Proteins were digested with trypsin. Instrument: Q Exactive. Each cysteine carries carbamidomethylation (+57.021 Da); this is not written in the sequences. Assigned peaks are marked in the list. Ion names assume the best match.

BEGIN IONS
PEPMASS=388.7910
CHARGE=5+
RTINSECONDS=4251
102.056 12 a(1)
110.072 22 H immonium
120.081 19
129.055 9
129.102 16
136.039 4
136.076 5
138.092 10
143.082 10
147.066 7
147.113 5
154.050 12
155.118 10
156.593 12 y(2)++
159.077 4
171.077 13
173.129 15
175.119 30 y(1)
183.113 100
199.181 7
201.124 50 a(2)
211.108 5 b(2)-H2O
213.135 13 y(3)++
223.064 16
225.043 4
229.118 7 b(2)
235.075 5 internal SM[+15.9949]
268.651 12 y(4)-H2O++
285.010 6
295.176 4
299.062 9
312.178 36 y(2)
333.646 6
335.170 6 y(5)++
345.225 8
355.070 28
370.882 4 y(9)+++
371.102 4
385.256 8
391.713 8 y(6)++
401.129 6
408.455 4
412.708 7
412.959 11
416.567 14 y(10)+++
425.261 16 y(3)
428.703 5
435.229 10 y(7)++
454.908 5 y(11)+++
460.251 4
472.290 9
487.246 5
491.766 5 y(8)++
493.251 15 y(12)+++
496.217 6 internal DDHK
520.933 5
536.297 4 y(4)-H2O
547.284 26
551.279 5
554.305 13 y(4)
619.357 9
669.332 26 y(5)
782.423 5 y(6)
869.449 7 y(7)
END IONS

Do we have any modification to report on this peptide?
Yes. Present: oxidation on M4.

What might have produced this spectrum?
EVSM[+15.9949]DDHKLSLDELHR [0.99]

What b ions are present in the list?
b2.

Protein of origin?
Sodium/potassium-transporting ATPase subunit alpha-1 (ATP1A1, P05023, Homo sapiens), residues 38 to 53; the same sequence is also encoded elsewhere (other genes: 1).

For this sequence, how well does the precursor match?
+4.2 ppm, based on a calculated m/z of 388.7894.